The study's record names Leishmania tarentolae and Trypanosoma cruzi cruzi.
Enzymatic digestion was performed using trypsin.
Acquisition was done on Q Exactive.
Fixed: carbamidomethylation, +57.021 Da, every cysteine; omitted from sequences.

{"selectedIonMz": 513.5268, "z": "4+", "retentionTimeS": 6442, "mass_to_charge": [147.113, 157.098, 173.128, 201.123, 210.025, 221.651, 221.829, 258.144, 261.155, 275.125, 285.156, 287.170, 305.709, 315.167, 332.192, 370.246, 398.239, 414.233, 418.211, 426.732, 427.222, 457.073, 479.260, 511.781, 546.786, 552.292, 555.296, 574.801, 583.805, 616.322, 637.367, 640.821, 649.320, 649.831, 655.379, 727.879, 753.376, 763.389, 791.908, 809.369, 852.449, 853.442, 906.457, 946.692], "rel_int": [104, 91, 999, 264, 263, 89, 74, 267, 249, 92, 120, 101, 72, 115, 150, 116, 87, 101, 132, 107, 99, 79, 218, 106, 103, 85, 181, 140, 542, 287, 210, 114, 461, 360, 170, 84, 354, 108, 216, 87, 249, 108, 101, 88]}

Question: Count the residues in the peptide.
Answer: Its length is 21 residues.

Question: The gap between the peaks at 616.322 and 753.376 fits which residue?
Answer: The gap amounts to 137.054; the matching residue is histidine (H) at residue mass 137.059.

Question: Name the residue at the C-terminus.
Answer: Lysine (K).

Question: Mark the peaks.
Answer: y1 (147.113) | internal-VG (157.098) | a2 (173.128) | b2 (201.123) | b3 (258.144) | y2 (261.155) | internal-HH (275.125) | internal-GAGV (285.156) | y3-NH3 (315.167) | y3 (332.192) | y7-NH3^2 (418.211) | y7^2 (426.732) | y4 (479.260) | y9^2 (511.781) | y10-NH3^2 (546.786) | y10^2 (555.296) | y11-H2O^2 (574.801) | y11^2 (583.805) | y5 (616.322) | b8-H2O (637.367) | y12-NH3^2 (640.821) | y12^2 (649.320) | b8 (655.379) | y6 (753.376) | y7 (852.449)

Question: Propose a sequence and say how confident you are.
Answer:
1. TVGVIGAGVMGSGIVHHFANK (0.99)